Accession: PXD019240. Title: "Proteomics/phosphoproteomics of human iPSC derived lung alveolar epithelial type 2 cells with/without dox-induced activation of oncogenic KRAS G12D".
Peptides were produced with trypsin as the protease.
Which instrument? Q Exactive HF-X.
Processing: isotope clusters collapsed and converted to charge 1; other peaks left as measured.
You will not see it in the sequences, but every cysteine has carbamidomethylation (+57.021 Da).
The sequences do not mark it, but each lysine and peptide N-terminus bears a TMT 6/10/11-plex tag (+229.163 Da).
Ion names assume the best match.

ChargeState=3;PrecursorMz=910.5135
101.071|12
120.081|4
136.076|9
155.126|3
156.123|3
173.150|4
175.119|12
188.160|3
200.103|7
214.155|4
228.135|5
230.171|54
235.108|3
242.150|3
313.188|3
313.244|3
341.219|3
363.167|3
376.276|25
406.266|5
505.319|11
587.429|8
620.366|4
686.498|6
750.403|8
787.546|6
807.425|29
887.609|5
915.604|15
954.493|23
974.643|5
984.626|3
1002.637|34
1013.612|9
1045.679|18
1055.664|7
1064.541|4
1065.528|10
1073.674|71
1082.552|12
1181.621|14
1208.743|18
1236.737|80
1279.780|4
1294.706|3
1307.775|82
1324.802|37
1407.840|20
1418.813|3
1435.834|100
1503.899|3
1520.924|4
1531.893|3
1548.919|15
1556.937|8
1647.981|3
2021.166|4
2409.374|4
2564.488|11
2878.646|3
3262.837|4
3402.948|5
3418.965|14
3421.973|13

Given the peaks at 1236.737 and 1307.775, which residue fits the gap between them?
A gap of 71.038 fits alanine (A), residue mass 71.037.

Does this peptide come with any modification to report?
No, none to report.

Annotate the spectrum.
376.276: y1
505.319: y2
750.403: y4
807.425: y5
954.493: y6
1082.552: y7
1181.621: y8
1294.706: y9
587.429: b1
686.498: b2
787.546: b3
915.604: b4
1002.637: b5
1073.674: b6
1236.737: b7
1307.775: b8
1435.834: b9
1548.919: b10
1647.981: b11
1064.541: y7-H2O
1065.528: y7-NH3
984.626: b5-H2O
1055.664: b6-H2O
1418.813: b9-NH3
1531.893: b10-NH3
887.609: a4
974.643: a5
1045.679: a6
1208.743: a7
1279.780: a8
1407.840: a9
1520.924: a10
200.103: int. AQ
214.155: int. QI-CO
228.135: int. VQ
235.108: int. AY
242.150: int. QI
313.188: int. AQI
341.219: int. QIV
363.167: int. YAQ
101.071: imm Q
120.081: imm F
136.076: imm Y
230.171: cleaved tag

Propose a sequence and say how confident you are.
KVTQSAYAQIVQFGMNEK - very strong, 99%

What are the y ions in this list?
y1, y2, y4, y5, y6, y7, y8 and y9.